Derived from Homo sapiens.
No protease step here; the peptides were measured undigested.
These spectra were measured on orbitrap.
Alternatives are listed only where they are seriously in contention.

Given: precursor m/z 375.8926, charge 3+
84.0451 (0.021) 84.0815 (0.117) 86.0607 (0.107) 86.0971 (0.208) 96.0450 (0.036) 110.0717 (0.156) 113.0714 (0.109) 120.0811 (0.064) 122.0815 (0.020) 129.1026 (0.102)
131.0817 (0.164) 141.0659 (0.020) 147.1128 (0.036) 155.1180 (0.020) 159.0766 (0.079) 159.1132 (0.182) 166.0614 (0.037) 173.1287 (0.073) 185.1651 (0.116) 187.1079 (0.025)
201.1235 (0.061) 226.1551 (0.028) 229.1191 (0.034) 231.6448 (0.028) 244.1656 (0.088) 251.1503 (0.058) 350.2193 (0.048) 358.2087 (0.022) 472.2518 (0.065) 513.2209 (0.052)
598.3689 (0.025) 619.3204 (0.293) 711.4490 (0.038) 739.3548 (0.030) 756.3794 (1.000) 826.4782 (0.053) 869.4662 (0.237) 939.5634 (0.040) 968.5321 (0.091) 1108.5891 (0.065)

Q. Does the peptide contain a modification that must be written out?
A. No reportable modification.

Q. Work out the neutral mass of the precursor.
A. 1124.656 Da; that is (m/z − 1.00728) times 3.

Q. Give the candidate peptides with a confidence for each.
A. SVLDLSVHKK
ID confidence: firm, 99%
Alternatives: none found

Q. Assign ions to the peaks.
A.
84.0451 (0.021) [unknown] 84.0815 (0.117) [immonium K-NH3] 86.0607 (0.107) [unknown] 86.0971 (0.208) [immonium L/I] 96.0450 (0.036) [unknown] 110.0717 (0.156) [immonium H] 113.0714 (0.109) [unknown] 120.0811 (0.064) [unknown] 122.0815 (0.020) [unknown] 129.1026 (0.102) [y1-H2O]
131.0817 (0.164) [unknown] 141.0659 (0.020) [unknown] 147.1128 (0.036) [y1] 155.1180 (0.020) [unknown] 159.0766 (0.079) [unknown] 159.1132 (0.182) [a2] 166.0614 (0.037) [unknown] 173.1287 (0.073) [unknown] 185.1651 (0.116) [unknown] 187.1079 (0.025) [b2]
201.1235 (0.061) [unknown] 226.1551 (0.028) [unknown] 229.1191 (0.034) [unknown] 231.6448 (0.028) [unknown] 244.1656 (0.088) [unknown] 251.1503 (0.058) [unknown] 350.2193 (0.048) [unknown] 358.2087 (0.022) [unknown] 472.2518 (0.065) [unknown] 513.2209 (0.052) [unknown]
598.3689 (0.025) [y5] 619.3204 (0.293) [unknown] 711.4490 (0.038) [y6] 739.3548 (0.030) [unknown] 756.3794 (1.000) [unknown] 826.4782 (0.053) [y7] 869.4662 (0.237) [unknown] 939.5634 (0.040) [y8] 968.5321 (0.091) [unknown] 1108.5891 (0.065) [unknown]

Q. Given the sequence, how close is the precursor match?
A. We calculate m/z 375.8924, so the error is +0.5 ppm.

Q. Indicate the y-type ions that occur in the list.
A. y1, y5, y6, y7 and y8.